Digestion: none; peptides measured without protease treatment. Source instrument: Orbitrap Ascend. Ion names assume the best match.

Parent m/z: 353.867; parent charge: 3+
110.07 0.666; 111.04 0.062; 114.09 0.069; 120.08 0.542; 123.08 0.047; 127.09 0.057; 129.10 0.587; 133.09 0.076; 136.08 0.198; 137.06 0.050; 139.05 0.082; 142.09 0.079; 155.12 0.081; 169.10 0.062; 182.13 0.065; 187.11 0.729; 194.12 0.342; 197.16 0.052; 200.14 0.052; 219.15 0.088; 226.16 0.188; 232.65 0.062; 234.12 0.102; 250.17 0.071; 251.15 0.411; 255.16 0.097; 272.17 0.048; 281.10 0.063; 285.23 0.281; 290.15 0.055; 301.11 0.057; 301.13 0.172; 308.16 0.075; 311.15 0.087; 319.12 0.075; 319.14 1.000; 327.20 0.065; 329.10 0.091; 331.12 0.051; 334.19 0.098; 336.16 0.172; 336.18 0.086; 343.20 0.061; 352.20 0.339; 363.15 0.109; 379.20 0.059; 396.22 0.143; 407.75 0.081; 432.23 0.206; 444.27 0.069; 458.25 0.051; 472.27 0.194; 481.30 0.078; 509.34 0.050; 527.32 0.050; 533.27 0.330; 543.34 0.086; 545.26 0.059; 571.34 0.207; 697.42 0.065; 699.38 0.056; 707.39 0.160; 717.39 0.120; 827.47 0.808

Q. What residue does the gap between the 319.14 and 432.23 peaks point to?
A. The spacing of 113.09 matches leucine or isoleucine (L/I), whose residue mass is 113.08.

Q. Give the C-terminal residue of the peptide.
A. Y, tyrosine.

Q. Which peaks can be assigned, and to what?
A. 319.14 is y2, 432.23 is y3, 533.27 is y4, 717.39 is y6, 343.20 is b3, 527.32 is b5, 301.13 is y2-H2O, 699.38 is y6-H2O, 396.22 is b4-H2O, 255.16 is b5-H2O²⁺, 187.11 is a2, 200.14 is internal KA, 251.15 is internal LH, 334.19 is internal TLH-H2O, 352.20 is internal TLH, 110.07 is imm(H), 136.08 is imm(Y)

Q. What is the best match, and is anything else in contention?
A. DVKALTLHY (near certain)